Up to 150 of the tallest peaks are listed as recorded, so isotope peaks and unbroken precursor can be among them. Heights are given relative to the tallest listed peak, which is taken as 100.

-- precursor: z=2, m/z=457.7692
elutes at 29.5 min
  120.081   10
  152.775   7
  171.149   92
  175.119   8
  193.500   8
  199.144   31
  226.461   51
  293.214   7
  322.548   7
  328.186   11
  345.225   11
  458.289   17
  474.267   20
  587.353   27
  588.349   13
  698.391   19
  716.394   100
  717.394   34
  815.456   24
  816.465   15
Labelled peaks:
a2 171.149
y1 175.119
b2 199.144
b3 328.186
y3 345.225
y4 474.267
y5 587.353
y6 716.394
y6 iso1 717.394
y7 815.456
y7 iso1 816.465
Top hit: VVELELGR - 99%
Chemical formula: C40H71N11O13
Theoretical neutral mass: 913.5233 Da
Residues the ladder does not order: L6-G7

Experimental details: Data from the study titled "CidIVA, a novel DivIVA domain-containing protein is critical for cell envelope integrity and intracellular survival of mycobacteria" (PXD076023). Sample conditions: organism: Mycobacterium smegmatis; material: cell lysate immunoprecipitate; treatment: anti-FLAG pull-down; time: 12 h growth. Digestion was done with trypsin. Spectra were acquired by HCD fragmentation; the instrument was orbitrap.